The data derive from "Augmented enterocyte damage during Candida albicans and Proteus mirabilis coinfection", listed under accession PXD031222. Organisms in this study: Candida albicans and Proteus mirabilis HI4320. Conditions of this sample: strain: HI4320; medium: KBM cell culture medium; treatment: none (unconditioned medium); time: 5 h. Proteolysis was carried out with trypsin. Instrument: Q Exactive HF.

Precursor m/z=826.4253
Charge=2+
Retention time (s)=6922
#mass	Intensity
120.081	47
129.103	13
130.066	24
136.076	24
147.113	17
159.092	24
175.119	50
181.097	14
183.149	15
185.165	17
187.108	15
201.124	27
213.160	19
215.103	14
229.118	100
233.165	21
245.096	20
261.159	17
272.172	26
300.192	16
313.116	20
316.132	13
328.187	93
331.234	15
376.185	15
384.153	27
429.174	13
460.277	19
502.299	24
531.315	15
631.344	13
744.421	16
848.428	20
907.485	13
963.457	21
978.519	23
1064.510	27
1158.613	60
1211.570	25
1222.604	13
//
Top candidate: IDVLFTDSTEAEAIK (99%)
PTMs: none; Precursor error: +0.5 ppm; From protein: UDP-glucose 6-dehydrogenase (ugd, B4F145); Protein's organism: Proteus mirabilis; Measured neutral mass: 1650.836 Da; Order not fixed by the main ion series: I1-D2, S8-E10, A13-I14
Fragment ions:
mz,ion
147.113,y1 +K
331.234,y3 +AI
460.277,y4 +E
531.315,y5 +A
848.428,y8 +STE
963.457,y9 +D
1064.510,y10 +T
1211.570,y11 +F
229.118,b2 +ID
328.187,b3 +V
129.103,y1-H2O
201.124,a2
300.192,a3
185.165,int. VL-CO
187.108,int. DV-CO
213.160,int. VL
215.103,int. DV
233.165,int. LF-CO
261.159,int. LF
120.081,immonium F